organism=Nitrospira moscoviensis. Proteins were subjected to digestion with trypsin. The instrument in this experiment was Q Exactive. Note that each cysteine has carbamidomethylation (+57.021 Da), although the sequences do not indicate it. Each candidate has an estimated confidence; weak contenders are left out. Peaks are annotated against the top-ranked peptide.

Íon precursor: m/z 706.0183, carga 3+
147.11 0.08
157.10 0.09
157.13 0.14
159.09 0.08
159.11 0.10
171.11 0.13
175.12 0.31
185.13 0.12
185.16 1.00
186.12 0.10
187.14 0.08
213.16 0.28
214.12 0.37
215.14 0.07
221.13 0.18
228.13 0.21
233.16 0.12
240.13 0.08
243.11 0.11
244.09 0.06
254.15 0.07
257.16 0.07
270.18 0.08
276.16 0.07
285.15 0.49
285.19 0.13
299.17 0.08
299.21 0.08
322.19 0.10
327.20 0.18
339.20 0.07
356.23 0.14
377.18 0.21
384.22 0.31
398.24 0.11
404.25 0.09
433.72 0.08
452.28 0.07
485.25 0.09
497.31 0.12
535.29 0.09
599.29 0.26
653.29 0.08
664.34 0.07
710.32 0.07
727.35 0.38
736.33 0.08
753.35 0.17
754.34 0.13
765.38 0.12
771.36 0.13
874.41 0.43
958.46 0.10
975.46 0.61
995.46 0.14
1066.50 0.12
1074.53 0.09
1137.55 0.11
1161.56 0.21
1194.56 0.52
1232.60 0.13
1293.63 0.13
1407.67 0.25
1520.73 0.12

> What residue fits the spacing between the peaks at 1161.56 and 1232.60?
Taking the difference yields 71.04, in agreement with alanine (A), residue mass 71.04.

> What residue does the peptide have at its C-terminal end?
Arginine [R].

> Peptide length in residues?
It contains 18 residues.

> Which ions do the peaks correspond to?
175.12 [y1 +R]; 322.19 [y2 +F]; 485.25 [y3 +Y]; 599.29 [y4 +N]; 727.35 [y5 +Q]; 874.41 [y6 +F]; 975.46 [y7 +T]; 1074.53 [y8 +V]; 1161.56 [y9 +S]; 1232.60 [y10 +A]; 185.13 [b2 +IA]; 299.17 [b3 +N]; 771.36 [b7]; 710.32 [y5-NH3]; 664.34 [y11-H2O++]; 653.29 [b6-NH3]; 753.35 [b7-H2O]; 157.13 [a2]; 377.18 [internal-TFQ]

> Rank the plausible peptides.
{"IANENQTLASVTFQNYFR": "99%"}
Probably co-isolated: IVGGVAVINVGAATETEMKEK, 3+, precursor 706.05. Ions: 147.11 [y1]; 213.16 [b2]; 270.18 [b3]; 276.16 [y2]; 327.20 [b4]; 404.25 [y3]; 497.31 [b6]; 535.29 [y4]; 765.38 [y6]; 995.46 [y8]; 1066.50 [y9]; 1137.55 [y10]; 1194.56 [y11]; 1293.63 [y12]; 1407.67 [y13]